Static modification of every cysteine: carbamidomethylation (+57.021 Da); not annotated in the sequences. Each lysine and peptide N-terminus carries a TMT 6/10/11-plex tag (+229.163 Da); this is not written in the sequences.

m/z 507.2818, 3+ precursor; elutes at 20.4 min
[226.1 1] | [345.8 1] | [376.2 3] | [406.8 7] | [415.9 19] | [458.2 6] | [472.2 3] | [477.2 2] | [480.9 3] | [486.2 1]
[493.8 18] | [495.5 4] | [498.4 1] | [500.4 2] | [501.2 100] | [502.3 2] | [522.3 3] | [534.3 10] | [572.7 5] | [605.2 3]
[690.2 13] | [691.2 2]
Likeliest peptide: TCAQPQAGTK
Posterior probability: 0.99
Mass error: +0.4 ppm; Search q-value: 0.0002; From protein: Armadillo repeat containing, X-linked 4 (Armcx4, E9PWM3); Residues: 523-532; Taxon: Mus musculus; Order taken from the database: T1-Q4, P5-Q6
Peak labels: 376.2 = y1, 406.8 = y6-H2O++, 415.9 = y6++, 458.2 = b6++, 477.2 = y2, 493.8 = b7++, 501.2 = parent-H2O+++, 522.3 = b8++, 534.3 = y3, 572.7 = b9++, 605.2 = y4, 690.2 = b4, 691.2 = b4 isotope

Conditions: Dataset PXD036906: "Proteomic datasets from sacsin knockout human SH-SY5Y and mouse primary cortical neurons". Species: Mus musculus. The enzyme used for digestion was trypsin. Which fragmentation method? CID. Fragment tolerance: 0.5 m/z.